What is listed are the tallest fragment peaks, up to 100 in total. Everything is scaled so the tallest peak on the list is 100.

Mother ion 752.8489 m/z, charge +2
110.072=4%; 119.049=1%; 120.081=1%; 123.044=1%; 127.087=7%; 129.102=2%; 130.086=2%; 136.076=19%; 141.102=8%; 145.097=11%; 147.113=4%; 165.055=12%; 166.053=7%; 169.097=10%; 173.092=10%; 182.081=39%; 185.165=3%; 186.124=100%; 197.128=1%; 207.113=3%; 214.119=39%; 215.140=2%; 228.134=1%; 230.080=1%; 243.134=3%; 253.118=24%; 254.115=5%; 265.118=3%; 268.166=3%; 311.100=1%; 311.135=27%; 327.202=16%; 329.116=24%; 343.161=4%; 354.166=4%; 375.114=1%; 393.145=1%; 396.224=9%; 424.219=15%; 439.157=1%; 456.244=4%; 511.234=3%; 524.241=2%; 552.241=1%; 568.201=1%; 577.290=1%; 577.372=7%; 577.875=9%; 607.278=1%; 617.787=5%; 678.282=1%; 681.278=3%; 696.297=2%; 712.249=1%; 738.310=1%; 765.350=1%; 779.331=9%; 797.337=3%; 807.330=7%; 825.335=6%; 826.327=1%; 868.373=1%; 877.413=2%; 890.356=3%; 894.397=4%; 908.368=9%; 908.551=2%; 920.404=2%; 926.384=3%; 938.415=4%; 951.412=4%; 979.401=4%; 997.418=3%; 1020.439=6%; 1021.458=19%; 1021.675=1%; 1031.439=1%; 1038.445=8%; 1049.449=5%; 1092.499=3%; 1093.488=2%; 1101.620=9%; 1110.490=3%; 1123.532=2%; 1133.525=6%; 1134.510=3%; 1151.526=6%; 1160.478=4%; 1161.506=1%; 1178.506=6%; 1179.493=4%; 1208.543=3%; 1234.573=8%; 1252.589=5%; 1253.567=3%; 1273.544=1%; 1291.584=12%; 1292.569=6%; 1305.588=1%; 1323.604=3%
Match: NVIEGDHEGSLTAY
Conf.: 99%
PTMs: none
Molecular formula: C64H97N17O25
Cleavages seen: 11 of 13
Measured neutral mass: 1503.683 Da
Residues whose order the peaks leave open: N1-V2, G5-D6
Fragment assignments: 186.124 = a2, 182.081 = y1, 214.119 = b2, 253.118 = y2, 136.076 = immonium Y, 327.202 = b3, 1291.584 = y12, 145.097 = TA-CO internal, 173.092 = TA internal, 1234.573 = b12-H2O, 1038.445 = b10, 1133.525 = b11-H2O, 1151.526 = b11, 1020.439 = b10-H2O, 1178.506 = y11, 1049.449 = y10, 1252.589 = b12, 617.787 = b12-H2O²⁺, 110.072 = immonium H, 894.397 = b8, 1160.478 = y11-H2O, 951.412 = b9, 456.244 = b4, 354.166 = y3, 1134.510 = b11-NH3, 243.134 = IE internal, 1323.604 = b13, 877.413 = y8, 1123.532 = a11, 215.140 = LT internal, 765.350 = b7, 1305.588 = b13-H2O, 197.128 = LT-H2O internal, 1031.439 = y10-H2O, 439.157 = EGDH internal

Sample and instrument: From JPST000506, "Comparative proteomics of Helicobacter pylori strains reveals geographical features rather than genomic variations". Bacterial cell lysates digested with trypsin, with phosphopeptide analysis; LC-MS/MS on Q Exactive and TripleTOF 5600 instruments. Conditions of this sample: organism: Helicobacter pylori. The digesting enzyme was trypsin.